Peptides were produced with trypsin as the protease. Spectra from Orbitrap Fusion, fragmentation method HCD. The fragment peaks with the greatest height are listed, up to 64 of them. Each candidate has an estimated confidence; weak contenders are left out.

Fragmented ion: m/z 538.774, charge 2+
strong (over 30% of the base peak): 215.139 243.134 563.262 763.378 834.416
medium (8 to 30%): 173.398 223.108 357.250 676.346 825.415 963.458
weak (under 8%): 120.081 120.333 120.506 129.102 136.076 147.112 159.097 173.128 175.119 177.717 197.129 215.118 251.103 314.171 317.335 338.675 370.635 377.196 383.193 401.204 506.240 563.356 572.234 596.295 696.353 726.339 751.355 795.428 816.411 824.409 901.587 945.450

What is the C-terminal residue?
Arginine, symbol R.

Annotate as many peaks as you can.
y1 +R (175.119); y3 +MA (377.196); y4 +E (506.240); y5 +G (563.262); y6 +L (676.346); y6^2 (338.675); y7 +S (763.378); y8 +A (834.416); y9 +E (963.458); b2 +IE (243.134); b3 +A (314.171); b4 +S (401.204); y8-18 (816.411); y9-18 (945.450); b4-18 (383.193); a2 (215.139)

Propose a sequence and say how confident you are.
IEASLGEMAR
Confidence in the match: near certain, 99%

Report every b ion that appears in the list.
b2, b3 and b4.